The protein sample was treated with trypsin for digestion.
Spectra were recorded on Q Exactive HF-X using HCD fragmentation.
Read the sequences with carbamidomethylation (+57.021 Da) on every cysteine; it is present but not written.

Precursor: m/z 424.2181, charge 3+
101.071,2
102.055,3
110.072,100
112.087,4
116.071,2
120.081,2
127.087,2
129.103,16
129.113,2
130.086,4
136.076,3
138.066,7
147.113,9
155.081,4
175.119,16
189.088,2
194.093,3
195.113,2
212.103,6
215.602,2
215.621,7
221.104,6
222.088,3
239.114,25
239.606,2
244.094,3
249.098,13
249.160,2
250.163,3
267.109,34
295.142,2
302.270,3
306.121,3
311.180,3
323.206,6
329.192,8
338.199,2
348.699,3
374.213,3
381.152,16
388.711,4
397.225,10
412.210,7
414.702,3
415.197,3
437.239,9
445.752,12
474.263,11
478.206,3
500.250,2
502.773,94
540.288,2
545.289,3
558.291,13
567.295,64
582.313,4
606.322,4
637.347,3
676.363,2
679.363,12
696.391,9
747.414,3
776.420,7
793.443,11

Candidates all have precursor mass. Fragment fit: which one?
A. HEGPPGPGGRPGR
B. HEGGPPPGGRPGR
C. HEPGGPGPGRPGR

Best fit: B
b and y ions that find a matching peak: 8 for A, 14 for B and 11 for C.

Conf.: very high, 99%
Interpreted peaks: E immonium = 102.055, H immonium = 110.072, R-NH3 immonium = 112.087, GP-CO internal = 127.087, R immonium = 129.113, GP internal = 155.081, y1 = 175.119, PP internal = 195.113, GGP internal = 212.103, a2 = 239.114, b5^2 = 239.606, EGG internal = 244.094, b2-H2O = 249.098, b2 = 267.109, b3-H2O = 306.121, y3 = 329.192, y7^2 = 348.699, b4 = 381.152, y8-NH3^2 = 388.711, y8^2 = 397.225, y9-NH3^2 = 437.239, y9^2 = 445.752, y10^2 = 474.263, b5 = 478.206, y11^2 = 502.773, y12-H2O^2 = 558.291, y12^2 = 567.295, y6-NH3 = 582.313, y7-NH3 = 679.363, y7 = 696.391, y8-NH3 = 776.420, y8 = 793.443